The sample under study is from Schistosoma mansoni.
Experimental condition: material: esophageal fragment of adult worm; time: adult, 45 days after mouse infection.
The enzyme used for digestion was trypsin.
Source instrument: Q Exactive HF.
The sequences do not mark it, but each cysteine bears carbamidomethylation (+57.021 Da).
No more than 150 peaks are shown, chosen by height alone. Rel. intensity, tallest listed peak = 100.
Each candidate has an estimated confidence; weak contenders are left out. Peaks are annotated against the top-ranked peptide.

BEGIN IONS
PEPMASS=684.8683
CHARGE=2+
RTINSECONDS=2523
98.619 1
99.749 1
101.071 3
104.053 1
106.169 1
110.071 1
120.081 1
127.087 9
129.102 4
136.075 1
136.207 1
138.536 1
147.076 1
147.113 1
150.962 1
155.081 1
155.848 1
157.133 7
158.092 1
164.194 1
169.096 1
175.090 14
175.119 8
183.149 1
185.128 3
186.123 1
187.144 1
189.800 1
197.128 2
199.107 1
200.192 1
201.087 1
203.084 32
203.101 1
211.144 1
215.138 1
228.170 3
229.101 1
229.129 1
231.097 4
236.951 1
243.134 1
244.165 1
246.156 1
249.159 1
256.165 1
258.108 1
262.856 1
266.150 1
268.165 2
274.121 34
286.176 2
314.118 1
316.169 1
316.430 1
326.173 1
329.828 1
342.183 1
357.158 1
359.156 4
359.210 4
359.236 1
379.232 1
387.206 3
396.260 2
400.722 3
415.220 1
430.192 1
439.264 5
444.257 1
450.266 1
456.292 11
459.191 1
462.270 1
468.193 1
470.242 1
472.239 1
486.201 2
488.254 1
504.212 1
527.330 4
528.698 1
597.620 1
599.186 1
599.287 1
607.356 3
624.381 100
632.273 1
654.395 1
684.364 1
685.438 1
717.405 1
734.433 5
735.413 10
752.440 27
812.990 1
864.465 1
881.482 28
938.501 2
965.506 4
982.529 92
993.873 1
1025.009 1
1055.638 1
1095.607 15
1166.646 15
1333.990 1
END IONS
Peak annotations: 101.071 (imm. Q), 104.053 (imm. M), 157.133 (int. AI-CO), 158.092 (y(1)-NH3), 169.096 (int. PA), 175.090 (a(2)), 175.119 (y(1)), 183.149 (int. PI-CO), 185.128 (int. AI), 187.144 (int. IT-CO), 197.128 (int. IT-H2O), 203.084 (b(2)), 203.101 (int. TE-CO), 211.144 (int. PI), 215.138 (int. IT), 229.129 (y(2)-NH3), 231.097 (int. TE), 246.156 (y(2)), 258.108 (int. EQ), 266.150 (int. PAP), 268.165 (int. AIT-H2O), 274.121 (b(3)), 286.176 (int. AIT), 316.169 (int. MAI), 359.156 (int. TEQ), 359.210 (a(4)), 359.236 (y(3)), 379.232 (int. PAPI), 387.206 (b(4)), 415.220 (int. AITE), 439.264 (y(4)-NH3), 450.266 (int. PAPIA), 456.292 (y(4)), 470.242 (b(5)-H2O), 472.239 (int. ITEQ), 488.254 (b(5)), 527.330 (y(5)), 599.287 (b(6)-H2O), 607.356 (y(6)-NH3), 624.381 (y(6)), 735.413 (y(7)-NH3), 752.440 (y(7)), 881.482 (y(8)), 965.506 (y(9)-NH3), 982.529 (y(9)), 1095.607 (y(10)), 1166.646 (y(11))
ID: AMAITEQPAPIAR (almost certain)
Chemical formula: C59H101N17O18S
Calculated mass: 1367.7231 Da
Cleavages seen: 11 of 12
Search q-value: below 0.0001
Protein match: Spectrin beta chain (A0A3Q0KNV9)
Protein positions: 1300-1312
Taxon: Schistosoma mansoni
Observed mass: 1367.722 Da
Stretches of unproven order: A1-M2